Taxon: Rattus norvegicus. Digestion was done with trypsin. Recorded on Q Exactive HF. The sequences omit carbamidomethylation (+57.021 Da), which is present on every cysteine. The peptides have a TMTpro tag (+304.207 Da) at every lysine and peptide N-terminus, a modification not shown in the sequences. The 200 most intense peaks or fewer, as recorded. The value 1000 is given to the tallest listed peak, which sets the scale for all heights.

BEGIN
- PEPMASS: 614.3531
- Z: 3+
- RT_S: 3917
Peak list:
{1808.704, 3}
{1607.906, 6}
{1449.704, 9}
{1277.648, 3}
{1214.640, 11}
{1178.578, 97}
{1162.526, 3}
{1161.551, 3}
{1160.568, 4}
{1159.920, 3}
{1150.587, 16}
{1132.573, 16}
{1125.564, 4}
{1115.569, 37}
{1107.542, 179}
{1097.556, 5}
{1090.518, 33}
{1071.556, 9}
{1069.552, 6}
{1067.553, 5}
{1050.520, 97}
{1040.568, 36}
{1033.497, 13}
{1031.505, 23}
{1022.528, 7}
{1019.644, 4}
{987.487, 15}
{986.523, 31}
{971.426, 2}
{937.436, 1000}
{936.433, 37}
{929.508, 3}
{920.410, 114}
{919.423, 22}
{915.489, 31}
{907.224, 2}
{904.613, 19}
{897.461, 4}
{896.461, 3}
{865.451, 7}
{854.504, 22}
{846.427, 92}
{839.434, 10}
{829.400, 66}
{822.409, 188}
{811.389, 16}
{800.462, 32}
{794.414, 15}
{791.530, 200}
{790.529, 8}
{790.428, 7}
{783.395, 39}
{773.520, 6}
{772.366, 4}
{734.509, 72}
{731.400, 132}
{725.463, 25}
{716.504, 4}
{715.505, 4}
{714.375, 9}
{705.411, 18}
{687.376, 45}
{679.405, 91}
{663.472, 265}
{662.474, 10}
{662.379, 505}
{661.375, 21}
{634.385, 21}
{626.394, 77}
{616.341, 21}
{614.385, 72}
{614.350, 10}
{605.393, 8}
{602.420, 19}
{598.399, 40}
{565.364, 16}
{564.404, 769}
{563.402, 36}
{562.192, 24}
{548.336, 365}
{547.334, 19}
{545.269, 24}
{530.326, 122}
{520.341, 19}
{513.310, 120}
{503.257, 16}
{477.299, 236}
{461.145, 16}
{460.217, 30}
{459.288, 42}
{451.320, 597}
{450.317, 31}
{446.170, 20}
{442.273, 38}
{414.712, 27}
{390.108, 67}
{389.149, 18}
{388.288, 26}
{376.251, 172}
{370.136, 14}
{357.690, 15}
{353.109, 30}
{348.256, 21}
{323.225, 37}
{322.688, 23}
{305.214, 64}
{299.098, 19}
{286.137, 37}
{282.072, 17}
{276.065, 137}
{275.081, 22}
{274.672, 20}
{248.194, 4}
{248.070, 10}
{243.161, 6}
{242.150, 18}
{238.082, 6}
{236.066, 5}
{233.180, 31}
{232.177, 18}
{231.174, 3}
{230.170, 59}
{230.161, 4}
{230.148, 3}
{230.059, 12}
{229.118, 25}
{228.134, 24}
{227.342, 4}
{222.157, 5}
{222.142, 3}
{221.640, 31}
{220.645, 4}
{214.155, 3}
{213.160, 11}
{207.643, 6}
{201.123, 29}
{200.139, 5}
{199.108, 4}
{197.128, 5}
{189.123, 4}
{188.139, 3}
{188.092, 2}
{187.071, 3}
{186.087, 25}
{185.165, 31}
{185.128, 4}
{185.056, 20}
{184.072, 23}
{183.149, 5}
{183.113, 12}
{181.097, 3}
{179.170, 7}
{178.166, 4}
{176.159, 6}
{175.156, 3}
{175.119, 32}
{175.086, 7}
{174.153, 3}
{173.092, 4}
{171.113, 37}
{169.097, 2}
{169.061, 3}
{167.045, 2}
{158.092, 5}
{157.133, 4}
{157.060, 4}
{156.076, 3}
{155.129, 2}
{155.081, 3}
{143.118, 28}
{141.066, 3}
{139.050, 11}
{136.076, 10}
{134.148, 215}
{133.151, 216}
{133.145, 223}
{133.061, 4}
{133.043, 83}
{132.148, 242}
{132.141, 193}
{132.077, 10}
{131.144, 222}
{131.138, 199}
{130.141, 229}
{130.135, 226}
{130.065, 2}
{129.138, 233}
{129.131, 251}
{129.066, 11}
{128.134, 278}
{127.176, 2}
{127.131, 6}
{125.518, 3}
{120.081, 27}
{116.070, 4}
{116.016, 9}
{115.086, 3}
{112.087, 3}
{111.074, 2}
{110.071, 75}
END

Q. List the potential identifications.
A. ATANCDLGAVLK
Estimated probability: 0.99

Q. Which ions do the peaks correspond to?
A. 937.436 b6, 564.404 y2, 451.320 y1, 662.379 b4, 548.336 b3, 128.134 reporter, 663.472 y3, 129.131 reporter, 132.148 reporter, 477.299 b2, 129.138 reporter, 130.141 reporter, 130.135 reporter, 133.145 reporter, 131.144 reporter, 133.151 reporter, 134.148 reporter, 791.530 y5, 131.138 reporter, 132.141 reporter, 822.409 b5, 1107.542 b8, 376.251 b1, 276.065 CD internal, 530.326 b3-18, 920.410 b6-17, 1050.520 b7, 1178.578 b9, 133.043 immonium C(cam), 734.509 y4, 390.108 NCD internal, 305.214 cleaved tag, 459.288 b2-18, 171.113 LG internal, 286.137 DLG internal, 1090.518 b8-17, 185.165 VL-28 internal, 201.123 DL-28 internal, 143.118 LG-28 internal, 229.118 DL internal, 186.087 AN internal, 228.134 GAV internal, 275.081 NC internal, 919.423 b6-18, 348.256 a1, 634.385 a4, 446.170 CDLG internal, 520.341 a3, 904.613 y6, 242.150 LGA internal, 389.149 CDL internal, 461.145 ANCD internal, 1150.587 a9, 794.414 a5, 1033.497 b7-17, 129.066 GA internal, 213.160 VL internal, 248.070 CD-28 internal, 614.350 precursor(3+), 1022.528 a7, 127.131 reporter, 158.092 AN-28 internal, 173.092 TA internal, 1019.644 y7, 1160.568 b9-18, 155.081 TA-18 internal, 1161.551 b9-17, 1277.648 b10

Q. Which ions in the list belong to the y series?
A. y1, y2, y3, y4, y5, y6 and y7.

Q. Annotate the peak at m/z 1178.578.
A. The identity of the m/z 1178.578 peak is b9: the first 9 residues (ATANCDLGA), charge 1+.